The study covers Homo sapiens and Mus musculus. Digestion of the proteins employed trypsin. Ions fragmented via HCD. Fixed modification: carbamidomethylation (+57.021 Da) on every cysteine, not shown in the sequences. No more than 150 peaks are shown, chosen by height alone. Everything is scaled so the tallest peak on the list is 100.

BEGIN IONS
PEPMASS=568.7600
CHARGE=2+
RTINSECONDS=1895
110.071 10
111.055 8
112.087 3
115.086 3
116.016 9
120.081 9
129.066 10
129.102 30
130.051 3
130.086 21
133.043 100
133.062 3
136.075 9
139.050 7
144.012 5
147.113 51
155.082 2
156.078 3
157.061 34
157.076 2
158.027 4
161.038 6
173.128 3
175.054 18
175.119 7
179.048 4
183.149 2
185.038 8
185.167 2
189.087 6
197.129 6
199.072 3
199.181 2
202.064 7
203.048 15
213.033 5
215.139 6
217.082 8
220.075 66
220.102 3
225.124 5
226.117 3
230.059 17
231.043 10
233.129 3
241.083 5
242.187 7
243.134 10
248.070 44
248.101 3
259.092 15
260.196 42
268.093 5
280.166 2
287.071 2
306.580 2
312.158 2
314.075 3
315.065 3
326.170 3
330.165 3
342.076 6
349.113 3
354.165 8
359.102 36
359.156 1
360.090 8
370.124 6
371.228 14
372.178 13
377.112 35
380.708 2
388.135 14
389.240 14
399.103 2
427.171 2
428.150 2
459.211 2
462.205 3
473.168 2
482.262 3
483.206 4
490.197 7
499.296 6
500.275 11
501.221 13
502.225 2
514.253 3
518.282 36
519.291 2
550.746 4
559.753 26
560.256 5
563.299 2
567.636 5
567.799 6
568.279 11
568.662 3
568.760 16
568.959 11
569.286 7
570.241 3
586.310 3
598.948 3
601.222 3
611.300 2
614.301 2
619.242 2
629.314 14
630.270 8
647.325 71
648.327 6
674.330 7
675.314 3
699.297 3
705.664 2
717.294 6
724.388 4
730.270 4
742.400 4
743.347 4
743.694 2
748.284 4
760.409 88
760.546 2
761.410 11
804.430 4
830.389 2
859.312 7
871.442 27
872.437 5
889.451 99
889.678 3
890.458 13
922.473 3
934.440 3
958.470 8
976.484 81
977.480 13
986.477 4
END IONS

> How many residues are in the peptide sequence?
The peptide has 9 residues.

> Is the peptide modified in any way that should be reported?
No, there is none to report.

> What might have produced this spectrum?
CSELEEELK
Est. probability: 0.99
Also possible: -

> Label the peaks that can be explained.
147.113 -> y1; 260.196 -> y2; 389.240 -> y3; 518.282 -> y4; 647.325 -> y5; 760.409 -> y6; 380.708 -> y6^2; 889.451 -> y7; 976.484 -> y8; 248.070 -> b2; 377.112 -> b3; 490.197 -> b4; 619.242 -> b5; 748.284 -> b6; 129.102 -> y1-H2O; 130.086 -> y1-NH3; 242.187 -> y2-H2O; 371.228 -> y3-H2O; 500.275 -> y4-H2O; 629.314 -> y5-H2O; 742.400 -> y6-H2O; 871.442 -> y7-H2O; 958.470 -> y8-H2O; 230.059 -> b2-H2O; 359.102 -> b3-H2O; 730.270 -> b6-H2O; 859.312 -> b7-H2O; 133.043 -> a1; 220.075 -> a2; 462.205 -> a4; 559.753 -> parent-H2O^2; 568.760 -> parent^2; 189.087 -> internal SE-CO; 199.072 -> internal SE-H2O; 215.139 -> internal EL-CO; 217.082 -> internal SE; 225.124 -> internal EL-H2O; 241.083 -> internal EE-H2O; 243.134 -> internal EL; 259.092 -> internal EE; 312.158 -> internal SEL-H2O; 330.165 -> internal SEL; 354.165 -> internal ELE-H2O; 370.124 -> internal EEE-H2O; 372.178 -> internal ELE; 388.135 -> internal EEE; 459.211 -> internal SELE; 501.221 -> internal ELEE; 502.225 -> internal ELEE 13C; 560.256 -> parent-H2O^2 13C; 648.327 -> y5 13C; 761.410 -> y6 13C; 890.458 -> y7 13C; 977.480 -> y8 13C

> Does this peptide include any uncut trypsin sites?
Missed cleavages: none.